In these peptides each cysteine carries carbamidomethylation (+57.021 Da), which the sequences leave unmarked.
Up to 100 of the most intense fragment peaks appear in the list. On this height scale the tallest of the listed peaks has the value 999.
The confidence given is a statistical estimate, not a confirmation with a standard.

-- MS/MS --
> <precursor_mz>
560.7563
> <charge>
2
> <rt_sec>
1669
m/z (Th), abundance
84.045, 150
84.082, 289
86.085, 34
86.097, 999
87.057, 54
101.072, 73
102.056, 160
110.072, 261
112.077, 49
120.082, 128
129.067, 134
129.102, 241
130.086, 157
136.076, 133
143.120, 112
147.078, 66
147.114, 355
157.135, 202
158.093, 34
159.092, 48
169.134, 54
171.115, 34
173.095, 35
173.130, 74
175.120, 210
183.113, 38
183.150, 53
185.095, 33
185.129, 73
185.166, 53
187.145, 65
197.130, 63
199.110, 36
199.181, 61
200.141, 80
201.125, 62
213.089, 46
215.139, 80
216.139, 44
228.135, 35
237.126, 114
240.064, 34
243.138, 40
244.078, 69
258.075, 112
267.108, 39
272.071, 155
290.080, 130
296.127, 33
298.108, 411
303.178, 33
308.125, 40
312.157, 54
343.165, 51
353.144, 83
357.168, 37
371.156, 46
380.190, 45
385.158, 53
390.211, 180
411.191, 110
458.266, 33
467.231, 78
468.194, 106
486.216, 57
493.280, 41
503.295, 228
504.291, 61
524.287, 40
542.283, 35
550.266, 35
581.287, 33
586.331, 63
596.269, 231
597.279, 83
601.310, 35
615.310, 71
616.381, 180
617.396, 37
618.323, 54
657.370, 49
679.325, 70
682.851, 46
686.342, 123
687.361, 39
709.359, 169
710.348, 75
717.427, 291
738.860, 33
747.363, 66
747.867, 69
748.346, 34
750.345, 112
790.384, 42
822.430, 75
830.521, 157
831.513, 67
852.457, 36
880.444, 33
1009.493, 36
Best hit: no peptide assigned
Measured neutral mass: 1119.498 Da

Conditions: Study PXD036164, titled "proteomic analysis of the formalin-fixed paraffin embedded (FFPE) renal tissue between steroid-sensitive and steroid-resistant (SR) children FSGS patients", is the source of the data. Species: Homo sapiens. FFPE sections deparaffinized (xylene, ethanol series), lysed/reduced/alkylated at 99°C, trypsin digested, C18 desalted; EASY-nLC 1200 C18 75 min gradient on Q Exactive HF-X, DDA, HCD. Conditions of this sample: material: kidney biopsy, formalin-fixed paraffin-embedded; clinical group: focal segmental glomerulosclerosis (children). enzyme=trypsin. MS2 fragmentation method: HCD.